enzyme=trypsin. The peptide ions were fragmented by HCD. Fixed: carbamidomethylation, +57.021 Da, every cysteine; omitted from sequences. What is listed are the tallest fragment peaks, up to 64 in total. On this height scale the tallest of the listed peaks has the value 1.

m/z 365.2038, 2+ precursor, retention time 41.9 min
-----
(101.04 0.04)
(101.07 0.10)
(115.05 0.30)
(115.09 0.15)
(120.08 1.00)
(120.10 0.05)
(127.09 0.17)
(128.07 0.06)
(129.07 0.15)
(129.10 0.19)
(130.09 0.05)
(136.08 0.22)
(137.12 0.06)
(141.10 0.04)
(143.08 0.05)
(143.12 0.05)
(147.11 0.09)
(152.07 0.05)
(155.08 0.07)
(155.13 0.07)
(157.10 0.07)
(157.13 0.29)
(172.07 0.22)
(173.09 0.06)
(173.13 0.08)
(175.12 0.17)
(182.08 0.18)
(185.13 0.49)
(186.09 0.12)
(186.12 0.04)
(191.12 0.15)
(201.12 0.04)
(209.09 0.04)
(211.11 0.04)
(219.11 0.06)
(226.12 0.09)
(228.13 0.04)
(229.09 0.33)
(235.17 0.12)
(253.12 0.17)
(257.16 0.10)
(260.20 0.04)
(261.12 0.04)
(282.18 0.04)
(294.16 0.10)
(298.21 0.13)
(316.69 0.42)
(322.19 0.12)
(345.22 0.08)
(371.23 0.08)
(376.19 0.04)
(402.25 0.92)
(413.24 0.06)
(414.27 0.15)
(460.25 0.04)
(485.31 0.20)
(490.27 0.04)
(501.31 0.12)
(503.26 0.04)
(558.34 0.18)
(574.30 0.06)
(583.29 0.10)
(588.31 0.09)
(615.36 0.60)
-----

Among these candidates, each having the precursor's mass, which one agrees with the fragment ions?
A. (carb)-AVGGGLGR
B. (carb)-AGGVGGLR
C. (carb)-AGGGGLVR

B; (carb)-AGGVGGLR. The counts of b and y ions that match are 5 for A, 9 for B and 7 for C.

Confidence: 0.99
Fragment assignments: {"b1": 115.05, "b2": 172.07, "y1": 175.12, "internal GGL": 228.13, "b3": 229.09, "y3": 345.22, "y4": 402.25, "y5": 501.31, "y6": 558.34, "y7": 615.36}